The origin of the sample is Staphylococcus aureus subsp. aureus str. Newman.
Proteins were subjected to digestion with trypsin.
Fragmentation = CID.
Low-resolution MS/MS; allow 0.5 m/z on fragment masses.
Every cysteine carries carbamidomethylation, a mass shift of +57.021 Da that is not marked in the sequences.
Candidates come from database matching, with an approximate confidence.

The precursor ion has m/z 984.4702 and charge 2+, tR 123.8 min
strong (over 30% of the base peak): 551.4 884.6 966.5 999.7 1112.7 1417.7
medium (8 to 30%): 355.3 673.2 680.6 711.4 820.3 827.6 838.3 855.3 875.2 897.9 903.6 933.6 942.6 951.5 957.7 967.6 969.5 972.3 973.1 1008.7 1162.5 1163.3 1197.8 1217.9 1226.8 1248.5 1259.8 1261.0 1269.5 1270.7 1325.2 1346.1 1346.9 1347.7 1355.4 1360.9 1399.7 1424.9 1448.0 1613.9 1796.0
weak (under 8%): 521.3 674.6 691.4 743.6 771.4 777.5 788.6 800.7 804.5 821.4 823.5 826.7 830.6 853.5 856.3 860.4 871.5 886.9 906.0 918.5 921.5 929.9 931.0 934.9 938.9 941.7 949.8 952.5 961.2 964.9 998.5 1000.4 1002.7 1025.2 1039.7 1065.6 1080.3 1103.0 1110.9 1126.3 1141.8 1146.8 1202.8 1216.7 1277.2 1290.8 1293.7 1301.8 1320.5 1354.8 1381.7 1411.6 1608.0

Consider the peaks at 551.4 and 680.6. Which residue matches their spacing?
The separation is 129.2, consistent with glutamate (E) at residue mass 129.0.

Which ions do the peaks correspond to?
355.3: y3 +SIK(+8.01), 551.4: y5 +PV, 680.6: y6 +E, 827.6: y7 +F, 942.6: y8 +D, 999.7: y9 +G, 1112.7: y10 +L, 1259.8: y11 +F, 1360.9: y12 +T, 1448.0: y13 +S, 1608.0: y14 +C, 884.6: y15^2+ +C, 521.3: b4, 969.5: b8, 1417.7: b12, 1613.9: b14 +PV, 691.4: b6-18, 838.3: b7-18, 951.5: b8-18, 1399.7: b12-18, 1796.0: b16-18, 998.5: a9, 952.5: b8-18 M+1, 1261.0: y11 M+1

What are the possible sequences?
SLCCSTFLGDFEPVSIK(+8.01) 99%

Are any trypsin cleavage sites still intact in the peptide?
Zero missed sites.

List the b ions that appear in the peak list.
b4, b8, b12 and b14.

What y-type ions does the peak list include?
y3, y5, y6, y7, y8, y9, y10, y11, y12, y13, y14 and y15.